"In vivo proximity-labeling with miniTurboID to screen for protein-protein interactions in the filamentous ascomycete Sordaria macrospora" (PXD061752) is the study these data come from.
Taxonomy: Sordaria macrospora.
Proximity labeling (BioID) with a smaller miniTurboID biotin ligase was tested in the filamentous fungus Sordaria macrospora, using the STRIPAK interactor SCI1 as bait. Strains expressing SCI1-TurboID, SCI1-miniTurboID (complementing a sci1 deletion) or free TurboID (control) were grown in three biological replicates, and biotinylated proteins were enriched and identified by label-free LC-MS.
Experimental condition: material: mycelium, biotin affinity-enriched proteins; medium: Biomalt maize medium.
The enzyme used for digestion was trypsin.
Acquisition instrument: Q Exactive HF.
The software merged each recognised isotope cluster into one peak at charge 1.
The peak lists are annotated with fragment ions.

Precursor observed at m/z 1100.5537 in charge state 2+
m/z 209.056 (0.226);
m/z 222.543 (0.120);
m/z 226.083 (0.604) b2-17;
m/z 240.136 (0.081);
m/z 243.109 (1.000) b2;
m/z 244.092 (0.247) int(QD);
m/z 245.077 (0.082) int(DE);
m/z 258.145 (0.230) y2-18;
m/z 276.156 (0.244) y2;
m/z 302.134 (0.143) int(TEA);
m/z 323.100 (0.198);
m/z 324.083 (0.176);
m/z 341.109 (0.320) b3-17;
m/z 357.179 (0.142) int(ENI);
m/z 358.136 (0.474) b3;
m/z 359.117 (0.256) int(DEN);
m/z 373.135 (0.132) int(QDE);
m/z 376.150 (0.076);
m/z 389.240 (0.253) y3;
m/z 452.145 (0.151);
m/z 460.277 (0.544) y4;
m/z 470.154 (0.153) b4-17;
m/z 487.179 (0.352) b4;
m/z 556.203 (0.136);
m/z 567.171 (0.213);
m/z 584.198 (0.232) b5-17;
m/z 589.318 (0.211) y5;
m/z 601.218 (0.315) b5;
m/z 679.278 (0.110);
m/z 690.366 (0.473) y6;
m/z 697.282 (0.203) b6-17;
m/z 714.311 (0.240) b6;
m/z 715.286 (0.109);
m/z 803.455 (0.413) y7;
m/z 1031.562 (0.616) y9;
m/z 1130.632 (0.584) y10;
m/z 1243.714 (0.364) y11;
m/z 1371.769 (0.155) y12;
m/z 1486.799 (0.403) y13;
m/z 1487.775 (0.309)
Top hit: NQDENIDQLVS(fo)ILTEALEK - 90%
PTMs: formylation on S11
Calculated monoisotopic mass: 2199.0907 Da
Error: +1.0 ppm
Matched intensity: 83%
Backbone bonds with an ion: 15 of 18
Protein match: Uncharacterized protein (SMACR_05559, A0A8S8ZTV1)
Organism: Sordaria macrospora
Order not fixed by the main ion series: N1-Q2, S11-I12, E18-K19